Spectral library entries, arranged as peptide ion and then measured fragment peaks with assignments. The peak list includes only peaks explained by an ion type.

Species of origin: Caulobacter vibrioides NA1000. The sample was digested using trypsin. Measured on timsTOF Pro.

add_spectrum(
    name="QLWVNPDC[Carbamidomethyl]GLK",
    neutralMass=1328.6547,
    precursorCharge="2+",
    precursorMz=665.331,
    ms2={
    214.151: (65, "a2"),
    242.146: (146, "b2"),
    400.197: (122, "WVN internal"),
    411.203: (504, "b3-NH3"),
    428.231: (118, "b3"),
    477.247: (153, "y4"),
    509.284: (67, "b4-H2O"),
    510.264: (55, "b4-NH3"),
    544.765: (74, "y9++"),
    592.271: (48, "y5"),
    623.324: (169, "b5-H2O"),
    689.325: (806, "y6"),
    803.369: (1000, "y7"),
    835.407: (55, "b7-H2O"),
    902.444: (432, "y8"),
    1088.519: (754, "y9")
}
)
Probability correct: 99%